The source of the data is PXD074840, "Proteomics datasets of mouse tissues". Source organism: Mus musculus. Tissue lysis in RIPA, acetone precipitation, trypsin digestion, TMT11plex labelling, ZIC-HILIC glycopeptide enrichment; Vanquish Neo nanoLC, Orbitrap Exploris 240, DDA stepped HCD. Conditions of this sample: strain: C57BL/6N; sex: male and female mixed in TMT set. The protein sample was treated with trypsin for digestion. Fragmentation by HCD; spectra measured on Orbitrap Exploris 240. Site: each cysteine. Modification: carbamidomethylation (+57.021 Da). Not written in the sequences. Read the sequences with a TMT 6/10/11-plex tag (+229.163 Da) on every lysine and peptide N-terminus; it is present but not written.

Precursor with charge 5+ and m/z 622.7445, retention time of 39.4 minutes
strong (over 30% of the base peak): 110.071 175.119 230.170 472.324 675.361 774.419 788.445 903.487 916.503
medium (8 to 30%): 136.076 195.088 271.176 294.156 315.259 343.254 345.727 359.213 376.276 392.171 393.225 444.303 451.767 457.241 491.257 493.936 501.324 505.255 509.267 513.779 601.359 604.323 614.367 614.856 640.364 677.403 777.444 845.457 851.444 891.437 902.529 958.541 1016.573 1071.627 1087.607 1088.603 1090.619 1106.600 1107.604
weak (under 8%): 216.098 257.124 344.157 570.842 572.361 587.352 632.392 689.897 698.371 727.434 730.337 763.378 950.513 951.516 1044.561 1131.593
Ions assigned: 110.071 imm H; 136.076 imm Y; 175.119 y1; 230.170 whole tag; 345.727 y4++; 451.767 y6++; 501.324 b3; 640.364 y9++; 689.897 y10++; 788.445 y5-NH3; 902.529 y6; 903.487 y20+++
Proposed sequence: ATVHDNKDGTYAVTYIPDKTGR
Reliability: 0.90
Alternative assignments: none found
Modifications: only the fixed ones
Calculated mass: 3108.6812 Da
Precursor mass error: +1.6 ppm
Order taken from the database: A1-T2, H4-A12, T14-I16, P17-D18, K19-G21